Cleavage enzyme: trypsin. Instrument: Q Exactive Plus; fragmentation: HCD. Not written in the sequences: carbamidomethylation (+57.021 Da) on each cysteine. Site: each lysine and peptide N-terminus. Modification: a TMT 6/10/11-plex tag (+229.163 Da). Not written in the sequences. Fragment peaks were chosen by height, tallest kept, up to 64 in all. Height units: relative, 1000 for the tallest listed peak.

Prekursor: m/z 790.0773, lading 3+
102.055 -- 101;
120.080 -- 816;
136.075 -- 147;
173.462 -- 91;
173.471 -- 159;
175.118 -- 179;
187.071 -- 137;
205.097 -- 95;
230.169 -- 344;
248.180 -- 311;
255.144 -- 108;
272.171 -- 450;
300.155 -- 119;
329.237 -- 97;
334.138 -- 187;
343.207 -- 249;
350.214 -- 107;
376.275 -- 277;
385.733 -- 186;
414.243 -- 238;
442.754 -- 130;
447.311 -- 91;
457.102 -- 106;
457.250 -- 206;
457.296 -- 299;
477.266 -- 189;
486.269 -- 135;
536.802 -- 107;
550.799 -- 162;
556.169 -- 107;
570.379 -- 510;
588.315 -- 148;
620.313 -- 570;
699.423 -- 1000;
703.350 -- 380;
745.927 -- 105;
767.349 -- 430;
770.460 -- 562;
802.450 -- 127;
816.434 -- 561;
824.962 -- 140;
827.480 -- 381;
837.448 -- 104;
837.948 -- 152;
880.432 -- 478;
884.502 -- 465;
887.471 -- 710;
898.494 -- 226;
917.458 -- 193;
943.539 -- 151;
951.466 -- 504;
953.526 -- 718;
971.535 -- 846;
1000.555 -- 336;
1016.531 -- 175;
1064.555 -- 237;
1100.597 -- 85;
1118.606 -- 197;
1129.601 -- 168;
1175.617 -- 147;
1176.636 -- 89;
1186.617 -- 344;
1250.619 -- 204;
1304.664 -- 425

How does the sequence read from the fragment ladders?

Precursor m/z 790.0773, charge 3+, neutral mass 2367.210 Da.

y-ion series, C-terminus onward, starting at 19.018 (water plus a proton):
y1 175.118: +156.100 = R
y2 272.171: +97.053 = P
y3 343.207: +71.036 = A
y4 457.250: +114.043 = N
y5 620.313: +163.063 = Y
y6 767.349: +147.036 = M(+15.99)
y7 880.432: +113.083 = L/I
y8 951.466: +71.034 = A
y9 1064.555: +113.089 = L/I
y(n) 1250.619: +186.064 = possibly W, or A + D, or E + G
From the final y ion to the full peptide (MH+): 1117.60 = a gap of unknown composition

b ladder from the N-terminus, baseline proton = 1.007:
b1 329.237: +328.230 = V with the terminal +229.16
b(n) 457.296: +128.059 = possibly Q, or A + G
b(n) 570.379: +113.083 = L/I
b(n) 699.423: +129.044 = E
b(n) 770.460: +71.037 = A
b(n) 827.480: +57.020 = G
b(n) 884.502: +57.022 = G
b(n) 971.535: +87.033 = S
b(n) 1118.606: +147.071 = F
b(n) 1175.617: +57.011 = G
b(n) 1304.664: +129.047 = E

The steps fix V[128.059 Da]LEAGGSFGELALM[Oxidation]YNAPR, where a mass stands for residues that they leave open. L = Leu or Ile.

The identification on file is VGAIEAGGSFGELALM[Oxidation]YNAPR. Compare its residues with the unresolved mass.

GA weighs 128.059, for the gap of 128.059.
The whole peptide comes to 2367.210 Da, against 2367.210 measured.

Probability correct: 99%
Explained peaks: b5 = 699.423; b9 = 971.535; imm F = 120.080; b9-H2O = 953.526; y8-CH4SO = 887.471; y5 = 620.313; b6 = 770.460; y7-CH4SO = 816.434; b4 = 570.379; y8 = 951.466; y7 = 880.432; b8 = 884.502; y2 = 272.171; y6 = 767.349; b12 = 1304.664; b7 = 827.480; y6-CH4SO = 703.350; intact tag = 230.169; y11-CH4SO = 1186.617; y9-CH4SO = 1000.555; b3 = 457.296; y3 = 343.207; y9 = 1064.555; y4 = 457.250; y11 = 1250.619; b10 = 1118.606; internal-FGE = 334.138; y1 = 175.118; y10-CH4SO = 1129.601; a9 = 943.539; b11 = 1175.617; imm Y = 136.075; internal-GE = 187.071; internal-GEL = 300.155; y2-NH3 = 255.144; imm E = 102.055; b1 = 329.237; internal-FG = 205.097; b10-H2O = 1100.597